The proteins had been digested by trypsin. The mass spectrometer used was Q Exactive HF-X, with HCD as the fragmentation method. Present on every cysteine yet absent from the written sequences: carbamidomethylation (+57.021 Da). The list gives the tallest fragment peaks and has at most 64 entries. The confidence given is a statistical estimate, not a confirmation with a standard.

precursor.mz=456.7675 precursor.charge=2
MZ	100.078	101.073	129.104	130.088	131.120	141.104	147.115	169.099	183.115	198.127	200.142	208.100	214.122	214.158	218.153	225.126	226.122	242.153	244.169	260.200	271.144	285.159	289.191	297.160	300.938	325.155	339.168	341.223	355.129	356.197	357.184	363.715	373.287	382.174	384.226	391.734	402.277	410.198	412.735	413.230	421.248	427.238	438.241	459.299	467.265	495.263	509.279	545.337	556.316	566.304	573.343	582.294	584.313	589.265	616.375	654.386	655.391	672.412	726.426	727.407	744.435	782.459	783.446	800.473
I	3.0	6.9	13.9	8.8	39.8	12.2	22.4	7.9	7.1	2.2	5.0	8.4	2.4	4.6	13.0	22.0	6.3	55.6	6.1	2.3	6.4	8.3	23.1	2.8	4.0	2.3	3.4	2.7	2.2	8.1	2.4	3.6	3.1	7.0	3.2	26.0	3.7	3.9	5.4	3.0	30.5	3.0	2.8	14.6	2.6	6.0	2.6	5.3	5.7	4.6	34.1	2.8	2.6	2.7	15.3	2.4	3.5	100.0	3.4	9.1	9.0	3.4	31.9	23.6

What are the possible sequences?
1. APQAGDLIK (confidence 0.99)

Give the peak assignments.
101.073,imm Q
129.104,y1-H2O
130.088,y1-NH3
141.104,a2
147.115,y1
169.099,b2
260.200,y2
297.160,b3
357.184,int AGDL
363.715,y7-H2O++
373.287,y3
412.735,y8-NH3++
421.248,y8++
545.337,y5
582.294,int PQAGDL
616.375,y6
726.426,y7-H2O
727.407,y7-NH3
744.435,y7

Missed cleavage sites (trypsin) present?
None were missed.

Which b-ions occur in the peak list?
b2 and b3.